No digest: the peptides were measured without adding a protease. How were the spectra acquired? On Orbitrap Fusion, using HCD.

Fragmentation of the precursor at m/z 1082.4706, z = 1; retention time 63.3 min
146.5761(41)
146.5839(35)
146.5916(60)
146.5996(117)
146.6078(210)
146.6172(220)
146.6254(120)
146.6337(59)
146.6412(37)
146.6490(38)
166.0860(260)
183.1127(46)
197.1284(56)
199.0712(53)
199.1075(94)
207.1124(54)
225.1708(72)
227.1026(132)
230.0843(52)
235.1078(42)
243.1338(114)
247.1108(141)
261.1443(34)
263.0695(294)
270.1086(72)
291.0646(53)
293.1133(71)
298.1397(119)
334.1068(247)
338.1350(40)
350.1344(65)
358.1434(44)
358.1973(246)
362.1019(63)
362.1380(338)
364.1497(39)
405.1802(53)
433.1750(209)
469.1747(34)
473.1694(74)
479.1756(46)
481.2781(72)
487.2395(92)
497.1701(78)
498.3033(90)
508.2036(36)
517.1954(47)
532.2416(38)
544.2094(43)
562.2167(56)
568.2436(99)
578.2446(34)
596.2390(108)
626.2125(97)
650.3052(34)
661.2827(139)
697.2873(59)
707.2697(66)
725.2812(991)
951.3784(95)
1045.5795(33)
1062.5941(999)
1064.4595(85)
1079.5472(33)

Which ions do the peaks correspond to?
725.2812 [b6], 362.1380 [b3], 334.1068 [internal M[Oxidation]DA], 358.1973 [y3], 433.1750 [b4], 247.1108 [b2], 661.2827 [b6-64], 298.1397 [b3-64], 243.1338 [y2-18], 596.2390 [b5], 568.2436 [a5], 951.3784 [b8], 487.2395 [y4], 1064.4595 [p-18], 497.1701 [internal M[Oxidation]DAY], 707.2697 [b6-18], 350.1344 [internal DAY], 697.2873 [a6], 405.1802 [a4], 479.1756 [internal DAYE], 183.1127 [b2-64], 364.1497 [internal AYE], 532.2416 [b5-64], 650.3052 [y5], 261.1443 [y2]

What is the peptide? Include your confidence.
1. VM[Oxidation]DAYEPEI (0.99)

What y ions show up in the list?
y2, y3, y4 and y5.

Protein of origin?
Signal peptidase complex subunit 2 (SPCS2, Q15005), residues 204 to 212.

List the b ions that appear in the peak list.
b2, b3, b4, b5, b6 and b8.

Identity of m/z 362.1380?
The ion observed at m/z 362.1380 is b3. It represents the first 3 residues (VMD), charge 1+.